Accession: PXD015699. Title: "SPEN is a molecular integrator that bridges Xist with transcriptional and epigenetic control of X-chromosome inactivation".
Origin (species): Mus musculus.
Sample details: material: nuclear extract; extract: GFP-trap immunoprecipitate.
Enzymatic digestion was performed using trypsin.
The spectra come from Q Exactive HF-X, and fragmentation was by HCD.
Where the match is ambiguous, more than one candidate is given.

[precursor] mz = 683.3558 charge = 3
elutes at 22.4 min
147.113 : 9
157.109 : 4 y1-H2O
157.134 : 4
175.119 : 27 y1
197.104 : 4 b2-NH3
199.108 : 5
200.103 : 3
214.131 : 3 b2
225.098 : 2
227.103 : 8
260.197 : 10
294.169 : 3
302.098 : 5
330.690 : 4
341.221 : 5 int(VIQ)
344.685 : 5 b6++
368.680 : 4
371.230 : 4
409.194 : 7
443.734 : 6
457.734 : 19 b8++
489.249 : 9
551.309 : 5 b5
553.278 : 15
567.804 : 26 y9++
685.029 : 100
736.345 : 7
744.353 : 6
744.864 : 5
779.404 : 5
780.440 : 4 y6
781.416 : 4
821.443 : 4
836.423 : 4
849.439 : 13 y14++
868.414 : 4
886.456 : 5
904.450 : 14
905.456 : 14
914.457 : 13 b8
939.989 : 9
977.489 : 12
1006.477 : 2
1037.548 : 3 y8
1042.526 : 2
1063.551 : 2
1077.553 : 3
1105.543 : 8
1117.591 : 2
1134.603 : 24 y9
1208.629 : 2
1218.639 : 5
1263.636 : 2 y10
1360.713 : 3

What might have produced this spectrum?
#1 GRHLSHPEPEQQHVIQR	almost certain, 99%
Apparently also in the isolation window: RHDAQQLQQLK [z=2] - 147.113 [y1] | 260.197 [y2] | 294.169 [b2] | 409.194 [b3] | 736.345 [b6] | 977.489 [b8] | 1105.543 [b9] | 1218.639 [b10]